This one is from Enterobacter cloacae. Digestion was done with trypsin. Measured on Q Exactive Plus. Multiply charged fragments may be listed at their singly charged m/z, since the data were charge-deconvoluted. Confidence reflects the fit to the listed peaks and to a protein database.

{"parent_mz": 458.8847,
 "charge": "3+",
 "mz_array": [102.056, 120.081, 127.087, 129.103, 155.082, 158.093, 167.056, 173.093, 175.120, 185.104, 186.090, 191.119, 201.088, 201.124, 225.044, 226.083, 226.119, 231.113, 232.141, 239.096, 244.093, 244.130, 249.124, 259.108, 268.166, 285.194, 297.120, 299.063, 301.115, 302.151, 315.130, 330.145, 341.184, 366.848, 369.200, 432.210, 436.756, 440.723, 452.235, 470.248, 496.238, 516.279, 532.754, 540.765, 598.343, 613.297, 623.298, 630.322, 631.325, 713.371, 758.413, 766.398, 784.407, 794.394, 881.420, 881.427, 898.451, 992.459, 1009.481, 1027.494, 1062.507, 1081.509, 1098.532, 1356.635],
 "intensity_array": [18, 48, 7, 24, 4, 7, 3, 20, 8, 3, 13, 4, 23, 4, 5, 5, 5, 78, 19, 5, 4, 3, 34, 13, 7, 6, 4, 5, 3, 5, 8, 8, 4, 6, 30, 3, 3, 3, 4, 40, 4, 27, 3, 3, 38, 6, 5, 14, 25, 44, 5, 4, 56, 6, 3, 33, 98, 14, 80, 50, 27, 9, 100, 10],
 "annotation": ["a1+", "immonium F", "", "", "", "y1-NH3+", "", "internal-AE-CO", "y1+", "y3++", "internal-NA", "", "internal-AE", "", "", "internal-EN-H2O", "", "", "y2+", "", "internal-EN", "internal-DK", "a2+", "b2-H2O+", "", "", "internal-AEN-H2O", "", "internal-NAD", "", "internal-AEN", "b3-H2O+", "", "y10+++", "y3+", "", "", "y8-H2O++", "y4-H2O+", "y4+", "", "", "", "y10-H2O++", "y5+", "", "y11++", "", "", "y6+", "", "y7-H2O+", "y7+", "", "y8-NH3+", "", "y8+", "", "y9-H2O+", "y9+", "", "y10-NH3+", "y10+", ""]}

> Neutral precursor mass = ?
First m/z − 1.00728, then × 3: 1373.632 Da.

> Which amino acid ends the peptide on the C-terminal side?
It is arginine (R).

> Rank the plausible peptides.
EFAENADKTHGR
Probability: 0.99
Not ruled out: none in contention